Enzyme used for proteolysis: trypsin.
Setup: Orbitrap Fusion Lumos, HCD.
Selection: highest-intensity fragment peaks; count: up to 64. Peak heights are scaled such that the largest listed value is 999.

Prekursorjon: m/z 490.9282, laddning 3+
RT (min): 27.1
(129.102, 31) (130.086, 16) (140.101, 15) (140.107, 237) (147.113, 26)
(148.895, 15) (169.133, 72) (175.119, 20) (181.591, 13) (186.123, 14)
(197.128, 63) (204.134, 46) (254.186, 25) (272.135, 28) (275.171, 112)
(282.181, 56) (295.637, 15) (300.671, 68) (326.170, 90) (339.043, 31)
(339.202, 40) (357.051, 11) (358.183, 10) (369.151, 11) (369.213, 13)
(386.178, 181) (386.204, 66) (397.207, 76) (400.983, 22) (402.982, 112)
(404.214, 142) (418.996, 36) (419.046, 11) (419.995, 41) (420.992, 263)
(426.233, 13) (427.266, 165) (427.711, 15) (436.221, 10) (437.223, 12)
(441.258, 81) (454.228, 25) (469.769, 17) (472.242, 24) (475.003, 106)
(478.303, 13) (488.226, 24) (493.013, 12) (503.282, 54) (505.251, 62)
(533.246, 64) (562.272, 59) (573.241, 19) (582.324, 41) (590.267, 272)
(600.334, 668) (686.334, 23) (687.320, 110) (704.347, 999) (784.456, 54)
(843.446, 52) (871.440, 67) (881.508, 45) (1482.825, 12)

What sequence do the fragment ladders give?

The neutral mass is 1469.763 Da for the 3+ precursor at m/z 490.9282.

y series, read from the C-terminus, beginning at water plus a proton (19.018):
y1 147.113: +128.095 = K
y2 204.134: +57.021 = G
y3 275.171: +71.037 = A
y4 404.214: +129.043 = E
y5 503.282: +99.068 = V
y6 600.334: +97.052 = P
y? 784.456: +184.122 = a gap that could be A + L/I
y? 881.508: +97.052 = P
Last y ion to MH+: 589.26 = a stretch of undetermined residues

Reading from the N-terminal end, the b series starts at a proton (1.007):
b2 272.135: +271.128 = a gap that could be D + R
b3 386.178: +114.043 = N
b4 533.246: +147.068 = F
b5 590.267: +57.021 = G
b6 687.320: +97.053 = P
b? 871.440: +184.120 = a gap that could be A + L/I

What the steps support is [271.128]NFGP[184.120]PVEAGK; they leave the rest open.

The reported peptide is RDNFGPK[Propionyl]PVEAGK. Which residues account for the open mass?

Gap 271.128 -> RD (271.128)
Gap 184.120 -> K[Propionyl] (184.121)
Its calculated mass is 1469.763 Da, and the precursor gives 1469.763.

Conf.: fairly confident
Fragment annotation: y1-H2O = 129.10 | y1-NH3 = 130.09 | y1 = 147.11 | int. PV-CO = 169.13 | y2-H2O = 186.12 | int. PV = 197.13 | y2 = 204.13 | int. PK[Propionyl]-CO = 254.19 | b2 = 272.14 | y3 = 275.17 | int. PK[Propionyl] = 282.18 | b5^2+ = 295.64 | y6^2+ = 300.67 | int. PVE = 326.17 | int. GPK[Propionyl] = 339.20 | a3 = 358.18 | b3-NH3 = 369.15 | b3 = 386.18 | y4-H2O = 386.20 | int. PVEA = 397.21 | y4 = 404.21 | b7-NH3^2+ = 427.71 | b7^2+ = 436.22 | y8^2+ = 441.26 | int. PVEAG = 454.23 | y9^2+ = 469.77 | int. PK[Propionyl]PV = 478.30 | y5 = 503.28 | a4 = 505.25 | b4 = 533.25 | a5 = 562.27 | b5-NH3 = 573.24 | y6-H2O = 582.32 | b5 = 590.27 | y6 = 600.33 | b6 = 687.32 | y7 = 784.46 | a7 = 843.45 | b7 = 871.44 | y8 = 881.51